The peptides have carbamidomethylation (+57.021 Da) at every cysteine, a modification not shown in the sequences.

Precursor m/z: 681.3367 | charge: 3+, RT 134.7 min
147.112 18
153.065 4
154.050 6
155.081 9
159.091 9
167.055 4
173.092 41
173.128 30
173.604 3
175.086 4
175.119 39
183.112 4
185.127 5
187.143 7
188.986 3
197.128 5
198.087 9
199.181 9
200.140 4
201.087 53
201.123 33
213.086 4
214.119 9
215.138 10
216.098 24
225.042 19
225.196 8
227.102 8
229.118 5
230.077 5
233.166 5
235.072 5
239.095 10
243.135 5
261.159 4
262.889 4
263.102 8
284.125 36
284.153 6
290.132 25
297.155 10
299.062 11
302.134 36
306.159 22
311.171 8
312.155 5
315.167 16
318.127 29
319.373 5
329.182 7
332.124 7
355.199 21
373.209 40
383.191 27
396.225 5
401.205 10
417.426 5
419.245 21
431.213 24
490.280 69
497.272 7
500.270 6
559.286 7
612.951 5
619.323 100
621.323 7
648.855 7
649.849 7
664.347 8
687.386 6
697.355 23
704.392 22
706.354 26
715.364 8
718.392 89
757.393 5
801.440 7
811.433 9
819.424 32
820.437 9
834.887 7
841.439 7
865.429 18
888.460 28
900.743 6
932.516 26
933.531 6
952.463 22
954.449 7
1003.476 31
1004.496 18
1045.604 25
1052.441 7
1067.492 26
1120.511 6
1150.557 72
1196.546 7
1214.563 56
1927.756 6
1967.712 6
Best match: AETVVNTIFDSM(+15.99)VEALMR
Est. probability: 0.99
Alternatives: none close
Chemical formula: C87H144N22O30S2 | Theoretical neutral mass: 2040.9860 Da | Precursor mass error: +1.1 ppm | Backbone bonds with an ion: 15 of 17 | Measured neutral mass: 2040.988 Da | Stretches of unproven order: A1-E2, N6-T7
Peak identities: a2 at 173.092, internal-TV-CO at 173.128, y1 at 175.119, internal-TV-H2O at 183.112, internal-AL at 185.127, internal-TI-CO at 187.143, internal-TI-H2O at 197.128, internal-NT-H2O at 198.087, b2 at 201.087, internal-TV at 201.123, internal-VN at 214.119, internal-TI at 215.138, internal-NT at 216.098, internal-VE at 229.118, internal-IF-CO at 233.166, internal-IF at 261.159, internal-FD at 263.102, b3-H2O at 284.125, internal-VNT-H2O at 297.155, b3 at 302.134, y2 at 306.159, internal-NTI-H2O at 311.171, internal-VNT at 315.167, internal-NTI at 329.182, a4 at 373.209, b4-H2O at 383.191, b4 at 401.205, y3 at 419.245, y4 at 490.280, b5 at 500.270, y5 at 619.323, b7-H2O at 697.355, b7 at 715.364, y6 at 718.392, b8-NH3 at 811.433, y7 at 865.429, y8-CH4SO at 888.460, y8 at 952.463, y9 at 1067.492, y10-CH4SO at 1150.557, y10-H2O at 1196.546, y10 at 1214.563
Further peaks fit a co-eluting peptide: MWLIIFPEGTR, 2+, precursor 681.87. Ions: b2 at 318.127, b3 at 431.213, y5 at 559.286, y6 at 706.354, y8 at 932.516, y9 at 1045.604

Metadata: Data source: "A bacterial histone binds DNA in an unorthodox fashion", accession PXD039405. Proteins were subjected to digestion with trypsin. The peptide ions were fragmented by HCD.